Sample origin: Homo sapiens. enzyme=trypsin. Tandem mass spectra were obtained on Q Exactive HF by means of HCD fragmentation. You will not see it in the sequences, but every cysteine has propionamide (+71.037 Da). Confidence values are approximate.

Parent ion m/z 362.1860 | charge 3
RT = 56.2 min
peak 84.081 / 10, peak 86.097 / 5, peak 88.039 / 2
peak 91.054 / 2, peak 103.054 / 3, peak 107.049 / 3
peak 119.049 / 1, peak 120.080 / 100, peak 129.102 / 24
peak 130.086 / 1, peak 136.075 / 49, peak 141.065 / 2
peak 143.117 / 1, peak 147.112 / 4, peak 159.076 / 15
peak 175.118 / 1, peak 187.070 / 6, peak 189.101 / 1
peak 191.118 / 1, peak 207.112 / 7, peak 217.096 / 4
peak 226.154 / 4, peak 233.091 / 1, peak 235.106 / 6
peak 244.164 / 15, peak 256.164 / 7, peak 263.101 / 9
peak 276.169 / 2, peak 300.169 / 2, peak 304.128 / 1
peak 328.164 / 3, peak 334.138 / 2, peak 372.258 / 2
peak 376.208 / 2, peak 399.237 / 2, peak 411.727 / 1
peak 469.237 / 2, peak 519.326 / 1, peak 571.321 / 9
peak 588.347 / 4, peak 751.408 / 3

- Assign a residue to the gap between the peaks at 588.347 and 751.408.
  Observed 163.061, residue mass 163.063, matched to tyrosine (Y).

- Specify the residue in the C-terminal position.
  K, lysine.

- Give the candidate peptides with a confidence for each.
  DFAYVARDK, 0.95

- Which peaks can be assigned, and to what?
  [(147.11, "y1+"), (588.35, "y5+"), (751.41, "y6+"), (376.21, "y6++"), (411.73, "y7++"), (263.10, "b2+"), (334.14, "b3+"), (129.10, "y1-H2O+"), (130.09, "y1-NH3+"), (571.32, "y5-NH3+"), (88.04, "a1+"), (235.11, "a2+"), (84.08, "Imm-K-NH3"), (120.08, "Imm-F"), (136.08, "Imm-Y")]

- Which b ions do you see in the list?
  b2 and b3.

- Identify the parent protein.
  Amyloid beta precursor protein binding family B member 1 (APBB1, O00213), residues 464 to 472; the same sequence is also encoded elsewhere (other genes: 1).

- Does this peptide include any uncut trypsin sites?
  Cleavage did not occur after R7; the total is 1.